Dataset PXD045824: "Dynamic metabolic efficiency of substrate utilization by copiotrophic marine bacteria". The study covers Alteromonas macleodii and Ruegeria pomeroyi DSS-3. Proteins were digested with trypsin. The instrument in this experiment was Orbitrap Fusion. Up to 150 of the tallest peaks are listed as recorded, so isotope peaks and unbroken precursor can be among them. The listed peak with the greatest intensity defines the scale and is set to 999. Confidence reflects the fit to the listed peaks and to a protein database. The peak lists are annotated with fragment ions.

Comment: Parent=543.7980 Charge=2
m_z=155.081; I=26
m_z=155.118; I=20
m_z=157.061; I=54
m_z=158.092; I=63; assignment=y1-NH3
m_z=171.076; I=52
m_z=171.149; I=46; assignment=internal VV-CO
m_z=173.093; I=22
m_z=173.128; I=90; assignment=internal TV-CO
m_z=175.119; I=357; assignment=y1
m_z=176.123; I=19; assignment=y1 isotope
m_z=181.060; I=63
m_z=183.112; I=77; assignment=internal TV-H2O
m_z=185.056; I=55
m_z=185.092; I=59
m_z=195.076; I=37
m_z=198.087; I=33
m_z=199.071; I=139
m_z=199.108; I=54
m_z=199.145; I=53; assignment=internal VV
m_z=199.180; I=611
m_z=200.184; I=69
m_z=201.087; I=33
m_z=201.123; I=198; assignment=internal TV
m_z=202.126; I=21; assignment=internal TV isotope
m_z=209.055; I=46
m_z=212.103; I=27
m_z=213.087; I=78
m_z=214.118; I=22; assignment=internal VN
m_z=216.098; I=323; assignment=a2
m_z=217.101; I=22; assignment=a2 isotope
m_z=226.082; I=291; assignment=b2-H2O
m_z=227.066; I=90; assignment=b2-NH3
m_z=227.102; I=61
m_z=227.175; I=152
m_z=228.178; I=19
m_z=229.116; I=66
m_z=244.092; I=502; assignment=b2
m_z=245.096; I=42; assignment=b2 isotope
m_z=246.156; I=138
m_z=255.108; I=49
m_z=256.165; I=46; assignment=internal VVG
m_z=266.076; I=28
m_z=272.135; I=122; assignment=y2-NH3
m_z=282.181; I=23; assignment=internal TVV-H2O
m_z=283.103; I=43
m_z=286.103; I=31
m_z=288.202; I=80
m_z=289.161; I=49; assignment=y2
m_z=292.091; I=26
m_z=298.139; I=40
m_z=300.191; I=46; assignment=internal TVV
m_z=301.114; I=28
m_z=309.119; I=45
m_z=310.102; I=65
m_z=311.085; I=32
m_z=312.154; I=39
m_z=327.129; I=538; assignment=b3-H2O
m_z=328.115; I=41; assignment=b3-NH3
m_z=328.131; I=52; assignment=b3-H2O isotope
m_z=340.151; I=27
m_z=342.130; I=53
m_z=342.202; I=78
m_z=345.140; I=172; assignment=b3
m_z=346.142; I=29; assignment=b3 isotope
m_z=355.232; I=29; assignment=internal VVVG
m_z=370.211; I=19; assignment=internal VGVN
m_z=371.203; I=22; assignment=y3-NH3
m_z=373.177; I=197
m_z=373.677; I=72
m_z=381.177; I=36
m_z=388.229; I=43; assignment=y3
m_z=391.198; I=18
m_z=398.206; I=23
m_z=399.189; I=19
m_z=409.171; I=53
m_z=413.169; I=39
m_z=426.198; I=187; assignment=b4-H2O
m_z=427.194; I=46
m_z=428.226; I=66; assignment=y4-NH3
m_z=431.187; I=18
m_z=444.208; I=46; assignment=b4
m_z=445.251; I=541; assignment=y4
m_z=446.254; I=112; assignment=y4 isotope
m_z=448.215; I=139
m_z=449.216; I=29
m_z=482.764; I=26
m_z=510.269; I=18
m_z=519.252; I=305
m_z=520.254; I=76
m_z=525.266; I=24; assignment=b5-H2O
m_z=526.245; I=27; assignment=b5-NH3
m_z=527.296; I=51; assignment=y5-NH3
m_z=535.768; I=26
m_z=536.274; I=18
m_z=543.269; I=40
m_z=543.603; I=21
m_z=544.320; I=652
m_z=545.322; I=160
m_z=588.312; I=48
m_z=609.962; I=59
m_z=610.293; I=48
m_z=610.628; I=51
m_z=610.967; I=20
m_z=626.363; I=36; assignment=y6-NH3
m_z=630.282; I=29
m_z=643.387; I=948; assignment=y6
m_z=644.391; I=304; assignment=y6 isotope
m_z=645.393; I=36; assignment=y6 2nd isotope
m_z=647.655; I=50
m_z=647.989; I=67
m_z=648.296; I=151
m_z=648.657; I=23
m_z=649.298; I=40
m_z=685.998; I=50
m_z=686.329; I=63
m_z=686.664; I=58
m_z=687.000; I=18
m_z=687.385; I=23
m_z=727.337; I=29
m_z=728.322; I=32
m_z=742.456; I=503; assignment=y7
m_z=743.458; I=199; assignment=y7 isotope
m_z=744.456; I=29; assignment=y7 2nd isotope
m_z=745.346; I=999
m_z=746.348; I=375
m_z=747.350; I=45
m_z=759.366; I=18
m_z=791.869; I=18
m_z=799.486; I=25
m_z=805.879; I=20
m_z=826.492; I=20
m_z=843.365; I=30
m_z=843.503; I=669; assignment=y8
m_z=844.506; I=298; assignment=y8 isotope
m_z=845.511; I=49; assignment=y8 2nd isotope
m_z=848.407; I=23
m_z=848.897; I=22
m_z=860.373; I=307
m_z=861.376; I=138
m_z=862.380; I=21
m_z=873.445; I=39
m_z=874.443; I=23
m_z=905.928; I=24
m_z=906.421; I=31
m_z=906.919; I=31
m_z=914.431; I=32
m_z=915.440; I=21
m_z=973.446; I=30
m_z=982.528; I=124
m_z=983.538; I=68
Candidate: NETVVVGVNR (near certain)
Mods: none
Theoretical neutral mass: 1085.5829 Da
Precursor mass error: -1.4 ppm
Intensity explained: 49%
Bond coverage: 7 of 9
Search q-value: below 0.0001
Order not fixed by the main ion series: N1-E2
Probably co-isolated: LIDPEAGTDR (2+), giving b2 at 227.175; b3 at 342.202; y4 at 448.215; y5 at 519.252; y6 at 648.296; y7 at 745.346; y8 at 860.373